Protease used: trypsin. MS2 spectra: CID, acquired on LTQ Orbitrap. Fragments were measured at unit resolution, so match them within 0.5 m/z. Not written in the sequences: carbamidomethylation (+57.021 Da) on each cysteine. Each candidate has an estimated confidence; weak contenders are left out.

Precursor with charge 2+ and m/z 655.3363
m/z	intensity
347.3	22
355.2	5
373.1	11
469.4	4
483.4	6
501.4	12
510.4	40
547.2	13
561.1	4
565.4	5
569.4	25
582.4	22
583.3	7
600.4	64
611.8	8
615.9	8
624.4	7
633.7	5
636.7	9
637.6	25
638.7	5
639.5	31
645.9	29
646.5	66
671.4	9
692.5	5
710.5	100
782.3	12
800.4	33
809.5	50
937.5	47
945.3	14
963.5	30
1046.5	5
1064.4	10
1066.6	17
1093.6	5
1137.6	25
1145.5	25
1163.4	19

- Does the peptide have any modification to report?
  No.

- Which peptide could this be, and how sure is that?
  ATAEQVAEYTVK
Certainty: very strong

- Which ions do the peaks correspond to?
  347.3 [y3], 510.4 [y4], 639.5 [y5], 710.5 [y6], 809.5 [y7], 937.5 [y8], 469.4 [y8^2+], 1066.6 [y9], 1137.6 [y10], 569.4 [y10^2+], 373.1 [b4], 501.4 [b5], 600.4 [b6], 671.4 [b7], 800.4 [b8], 963.5 [b9], 692.5 [y6-H2O], 355.2 [b4-H2O], 483.4 [b5-H2O], 582.4 [b6-H2O], 782.3 [b8-H2O], 1046.5 [b10-H2O], 646.5 [p-H2O^2+]

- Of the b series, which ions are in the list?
  b4, b5, b6, b7, b8 and b9.

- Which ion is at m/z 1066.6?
  The peak at m/z 1066.6 is assigned to y9, which represents the last 9 residues (EQVAEYTVK), charge 1+.